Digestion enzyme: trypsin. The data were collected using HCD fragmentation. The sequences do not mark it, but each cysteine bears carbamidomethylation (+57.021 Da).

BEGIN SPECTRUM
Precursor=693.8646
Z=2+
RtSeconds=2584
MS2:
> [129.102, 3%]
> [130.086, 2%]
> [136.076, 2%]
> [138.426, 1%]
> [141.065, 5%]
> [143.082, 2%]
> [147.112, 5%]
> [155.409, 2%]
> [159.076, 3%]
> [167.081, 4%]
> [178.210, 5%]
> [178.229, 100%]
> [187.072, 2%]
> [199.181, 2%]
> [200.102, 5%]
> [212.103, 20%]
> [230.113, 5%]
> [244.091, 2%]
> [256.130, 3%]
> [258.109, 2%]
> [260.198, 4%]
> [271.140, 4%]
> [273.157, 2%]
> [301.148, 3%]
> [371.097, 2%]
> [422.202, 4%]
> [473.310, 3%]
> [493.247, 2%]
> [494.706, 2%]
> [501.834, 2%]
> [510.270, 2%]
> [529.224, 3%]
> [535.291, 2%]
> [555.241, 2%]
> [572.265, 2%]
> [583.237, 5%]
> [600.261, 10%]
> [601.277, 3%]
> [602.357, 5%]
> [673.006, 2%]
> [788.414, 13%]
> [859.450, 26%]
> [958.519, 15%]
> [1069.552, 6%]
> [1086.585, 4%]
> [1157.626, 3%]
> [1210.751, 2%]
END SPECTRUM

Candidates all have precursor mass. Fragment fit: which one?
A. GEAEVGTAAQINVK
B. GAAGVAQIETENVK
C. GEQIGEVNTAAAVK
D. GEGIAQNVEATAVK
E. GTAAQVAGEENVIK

E

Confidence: 99%
Assignments: [(147.112, "y1 +K"), (260.198, "y2 +I"), (473.310, "y4 +NV"), (602.357, "y5 +E"), (788.414, "y7 +GE"), (859.450, "y8 +A"), (958.519, "y9 +V"), (1086.585, "y10 +Q"), (1157.626, "y11 +A"), (159.076, "b2 +GT"), (230.113, "b3 +A"), (301.148, "b4 +A"), (129.102, "y1-H2O"), (130.086, "y1-NH3"), (1069.552, "y10-NH3"), (141.065, "b2-H2O"), (212.103, "b3-H2O"), (510.270, "b6-H2O"), (273.157, "a4"), (143.082, "internal AA"), (187.072, "internal GE"), (200.102, "internal AQ"), (244.091, "internal EN"), (258.109, "internal AGE"), (271.140, "internal AAQ")]